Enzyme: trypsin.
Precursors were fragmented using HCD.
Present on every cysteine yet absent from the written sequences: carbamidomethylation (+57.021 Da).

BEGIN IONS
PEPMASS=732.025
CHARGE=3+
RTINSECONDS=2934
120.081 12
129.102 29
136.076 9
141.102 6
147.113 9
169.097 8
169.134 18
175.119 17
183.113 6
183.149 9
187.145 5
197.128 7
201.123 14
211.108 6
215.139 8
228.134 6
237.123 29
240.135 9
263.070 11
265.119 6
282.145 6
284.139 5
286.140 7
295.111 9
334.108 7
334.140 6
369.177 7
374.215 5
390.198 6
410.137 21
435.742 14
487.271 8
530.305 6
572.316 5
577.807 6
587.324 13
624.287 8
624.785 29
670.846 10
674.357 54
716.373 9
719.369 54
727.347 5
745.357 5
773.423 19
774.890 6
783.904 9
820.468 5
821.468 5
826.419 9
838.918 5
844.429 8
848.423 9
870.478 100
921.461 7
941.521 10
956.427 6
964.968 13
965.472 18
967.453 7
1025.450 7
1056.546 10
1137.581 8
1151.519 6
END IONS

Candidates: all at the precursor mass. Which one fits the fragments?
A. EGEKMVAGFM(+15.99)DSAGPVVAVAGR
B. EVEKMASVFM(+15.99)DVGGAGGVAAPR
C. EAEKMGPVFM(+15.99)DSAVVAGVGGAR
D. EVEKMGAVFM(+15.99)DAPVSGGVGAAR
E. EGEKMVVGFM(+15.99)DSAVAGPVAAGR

D

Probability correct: 0.99
Assignments: Imm-F = 120.081; y1 = 175.119; a2 = 201.123; b2-H2O = 211.108; int(GAV) = 228.134; int(M(+15.99)DA) = 334.108; y4 = 374.215; int(FM(+15.99)D) = 410.137; y10²⁺ = 435.742; y6 = 530.305; y7 = 587.324; y8 = 674.357; b7-H2O = 727.347; b7 = 745.357; y9 = 773.423; b8-H2O = 826.419; b8 = 844.429; y10 = 870.478; y11 = 941.521; y12 = 1056.546